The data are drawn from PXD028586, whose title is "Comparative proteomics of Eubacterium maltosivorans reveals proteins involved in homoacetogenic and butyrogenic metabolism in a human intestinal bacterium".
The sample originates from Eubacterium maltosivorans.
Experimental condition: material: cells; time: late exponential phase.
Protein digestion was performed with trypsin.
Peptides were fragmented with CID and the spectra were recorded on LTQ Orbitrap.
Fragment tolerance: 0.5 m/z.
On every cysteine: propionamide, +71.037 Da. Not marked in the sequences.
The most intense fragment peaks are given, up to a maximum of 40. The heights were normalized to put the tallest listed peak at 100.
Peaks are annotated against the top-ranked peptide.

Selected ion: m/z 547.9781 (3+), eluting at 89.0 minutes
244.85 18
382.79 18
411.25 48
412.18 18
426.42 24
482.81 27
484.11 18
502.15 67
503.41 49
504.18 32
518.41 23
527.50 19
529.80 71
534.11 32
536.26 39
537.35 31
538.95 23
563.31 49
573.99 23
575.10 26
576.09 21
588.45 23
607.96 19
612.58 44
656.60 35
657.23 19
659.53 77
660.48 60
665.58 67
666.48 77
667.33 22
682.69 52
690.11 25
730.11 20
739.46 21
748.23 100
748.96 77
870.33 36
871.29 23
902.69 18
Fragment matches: {"588.45": "y6", "659.53": "y7 +A", "607.96": "y14++", "870.33": "b10", "563.31": "b13++ +IAA", "656.60": "b15++ +VS", "739.46": "b17-H2O++", "871.29": "b10 isotope"}
Match: QVVTAAGDGAIAAVSAIK
Chance of being right: 60%
Competing matches: another sequence or form (40%)